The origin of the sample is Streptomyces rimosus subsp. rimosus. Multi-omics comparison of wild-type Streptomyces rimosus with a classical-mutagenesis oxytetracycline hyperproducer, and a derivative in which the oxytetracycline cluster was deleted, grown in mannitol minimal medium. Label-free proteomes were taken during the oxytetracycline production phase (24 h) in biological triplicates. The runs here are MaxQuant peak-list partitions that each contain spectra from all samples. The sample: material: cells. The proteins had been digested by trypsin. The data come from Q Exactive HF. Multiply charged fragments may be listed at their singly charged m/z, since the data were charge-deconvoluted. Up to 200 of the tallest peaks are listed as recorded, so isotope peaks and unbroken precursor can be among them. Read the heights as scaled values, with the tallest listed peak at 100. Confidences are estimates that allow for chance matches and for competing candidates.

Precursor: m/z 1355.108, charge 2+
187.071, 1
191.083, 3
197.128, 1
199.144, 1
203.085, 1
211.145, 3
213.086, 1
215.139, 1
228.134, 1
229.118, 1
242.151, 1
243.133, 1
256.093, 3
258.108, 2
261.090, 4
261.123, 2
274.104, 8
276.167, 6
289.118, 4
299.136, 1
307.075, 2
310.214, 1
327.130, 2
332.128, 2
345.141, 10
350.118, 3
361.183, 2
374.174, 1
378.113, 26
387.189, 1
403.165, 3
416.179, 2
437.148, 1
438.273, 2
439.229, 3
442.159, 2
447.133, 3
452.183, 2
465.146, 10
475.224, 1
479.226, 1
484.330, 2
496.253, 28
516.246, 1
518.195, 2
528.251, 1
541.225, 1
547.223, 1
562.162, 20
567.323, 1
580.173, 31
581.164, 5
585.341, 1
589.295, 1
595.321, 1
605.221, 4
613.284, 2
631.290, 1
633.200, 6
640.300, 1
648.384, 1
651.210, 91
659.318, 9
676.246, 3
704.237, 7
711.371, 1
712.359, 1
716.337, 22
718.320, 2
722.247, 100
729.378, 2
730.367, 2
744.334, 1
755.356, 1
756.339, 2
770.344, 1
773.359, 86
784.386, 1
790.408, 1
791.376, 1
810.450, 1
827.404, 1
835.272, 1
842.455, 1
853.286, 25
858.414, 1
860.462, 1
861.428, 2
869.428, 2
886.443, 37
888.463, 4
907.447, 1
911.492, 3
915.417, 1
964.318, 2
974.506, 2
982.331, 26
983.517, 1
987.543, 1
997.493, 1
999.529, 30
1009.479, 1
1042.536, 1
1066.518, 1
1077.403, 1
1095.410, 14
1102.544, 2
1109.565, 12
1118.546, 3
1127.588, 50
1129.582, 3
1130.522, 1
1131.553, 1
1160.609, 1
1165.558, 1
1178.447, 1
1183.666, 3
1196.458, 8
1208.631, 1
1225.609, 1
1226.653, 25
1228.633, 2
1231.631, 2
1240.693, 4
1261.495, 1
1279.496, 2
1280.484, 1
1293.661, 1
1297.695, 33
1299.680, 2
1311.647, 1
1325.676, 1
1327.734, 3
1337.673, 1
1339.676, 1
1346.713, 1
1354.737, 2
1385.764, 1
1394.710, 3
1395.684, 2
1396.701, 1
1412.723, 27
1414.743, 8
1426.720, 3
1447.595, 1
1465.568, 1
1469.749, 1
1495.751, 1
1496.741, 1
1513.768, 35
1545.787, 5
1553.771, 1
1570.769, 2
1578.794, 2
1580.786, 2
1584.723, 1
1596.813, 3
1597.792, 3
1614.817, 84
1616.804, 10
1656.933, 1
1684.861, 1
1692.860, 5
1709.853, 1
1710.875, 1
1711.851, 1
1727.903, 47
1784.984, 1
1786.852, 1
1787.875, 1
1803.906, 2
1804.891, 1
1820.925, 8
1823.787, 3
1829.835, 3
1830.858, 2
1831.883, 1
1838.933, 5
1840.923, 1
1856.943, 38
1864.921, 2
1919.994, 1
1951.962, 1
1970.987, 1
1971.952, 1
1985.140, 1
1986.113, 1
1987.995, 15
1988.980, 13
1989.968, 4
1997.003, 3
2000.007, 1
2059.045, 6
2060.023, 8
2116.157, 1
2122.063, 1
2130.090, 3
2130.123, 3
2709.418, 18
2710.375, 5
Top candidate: C[Pyro-carbamidomethyl]YASDAAMEITTDAVQLLGGYGYTR
Match confidence: 0.75
Not ruled out: another sequence or form (prob. 0.25)
Measured neutral mass: 2708.201 Da
Peak assignments:
| m/z | ion |
|---|---|
| 187.071 | internal DA |
| 197.128 | internal IT-H2O |
| 203.085 | internal AM |
| 215.139 | internal IT |
| 228.134 | internal VQ |
| 242.151 | internal QL |
| 243.133 | internal EI |
| 256.093 | internal ASD-H2O |
| 258.108 | internal DAA |
| 261.090 | internal ME |
| 274.104 | internal ASD |
| 276.167 | y2 |
| 307.075 | b2 |
| 332.128 | internal AME |
| 345.141 | internal ASDA |
| 350.118 | a3 |
| 374.174 | internal MEI |
| 378.113 | b3 |
| 387.189 | internal TDAV |
| 403.165 | internal AAME |
| 437.148 | a4 |
| 439.229 | y3 |
| 447.133 | b4-H2O |
| 465.146 | b4 |
| 475.224 | internal MEIT |
| 479.226 | y4-NH3 |
| 496.253 | y4 |
| 562.162 | b5-H2O |
| 580.173 | b5 |
| 633.200 | b6-H2O |
| 651.210 | b6 |
| 659.318 | y5 |
| 704.237 | b7-H2O |
| 716.337 | y6 |
| 722.247 | b7 |
| 755.356 | y7-H2O |
| 756.339 | y7-NH3 |
| 773.359 | y7 |
| 835.272 | b8-H2O |
| 853.286 | b8 |
| 886.443 | y8 |
| 964.318 | b9-H2O |
| 982.331 | b9 |
| 999.529 | y9 |
| 1077.403 | b10-H2O |
| 1095.410 | b10 |
| 1127.588 | y10 |
| 1178.447 | b11-H2O |
| 1196.458 | b11 |
| 1226.653 | y11 |
| 1279.496 | b12-H2O |
| 1297.695 | y12 |
| 1394.710 | y13-H2O |
| 1395.684 | y13-NH3 |
| 1412.723 | y13 |
| 1465.568 | b14-H2O |
| 1495.751 | y14-H2O |
| 1496.741 | y14-NH3 |
| 1513.768 | y14 |
| 1596.813 | y15-H2O |
| 1597.792 | y15-NH3 |
| 1614.817 | y15 |
| 1727.903 | y16 |
| 1823.787 | b17 |
| 1838.933 | y17-H2O |
| 1856.943 | y17 |
| 1987.995 | y18 |